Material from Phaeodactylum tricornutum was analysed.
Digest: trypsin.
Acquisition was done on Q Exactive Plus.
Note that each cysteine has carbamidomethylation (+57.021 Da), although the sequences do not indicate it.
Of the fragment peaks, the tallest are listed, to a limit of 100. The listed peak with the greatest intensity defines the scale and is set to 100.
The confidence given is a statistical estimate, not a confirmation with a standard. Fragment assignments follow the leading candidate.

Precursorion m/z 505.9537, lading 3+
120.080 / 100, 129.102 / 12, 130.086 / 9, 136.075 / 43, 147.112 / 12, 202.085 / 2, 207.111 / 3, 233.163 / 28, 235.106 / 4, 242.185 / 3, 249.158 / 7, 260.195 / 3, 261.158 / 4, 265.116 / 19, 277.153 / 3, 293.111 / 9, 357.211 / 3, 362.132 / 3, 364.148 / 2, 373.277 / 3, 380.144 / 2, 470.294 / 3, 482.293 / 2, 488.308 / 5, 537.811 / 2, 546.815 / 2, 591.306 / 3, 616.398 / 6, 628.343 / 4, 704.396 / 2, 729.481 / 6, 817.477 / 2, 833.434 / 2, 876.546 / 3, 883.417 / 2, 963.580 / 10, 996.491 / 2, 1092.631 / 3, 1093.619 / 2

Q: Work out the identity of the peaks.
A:
y1 +K 147.112
y2 +L 260.195
y3 +L 373.277
y4 +D 488.308
y5 +K 616.398
y6 +L 729.481
y7 +F 876.546
y8 +S 963.580
y8(2+) 482.293
y9 +E 1092.631
y9(2+) 546.815
y10(2+) +Y 628.343
b2 +FL 261.158
y1-H2O 129.102
y1-NH3 130.086
y2-H2O 242.185
y4-H2O 470.294
y9-H2O(2+) 537.811
a2 233.163
internal SF-CO 207.111
internal SF 235.106
internal LY-CO 249.158
internal YE-CO 265.116
internal LY 277.153
internal YE 293.111
internal LKD 357.211
internal YES-H2O 362.132
internal ESF 364.148
internal YES 380.144
imm. F 120.080
imm. Y 136.075

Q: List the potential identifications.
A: FLYESFLKDLLK
Chance of being right: 99%

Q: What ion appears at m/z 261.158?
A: m/z 261.158 is assigned as b2, that is, the first 2 residues (FL), charge 1+.

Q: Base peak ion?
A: m/z: 120.080 | Ion: imm. F | Description: the immonium ion of phenylalanine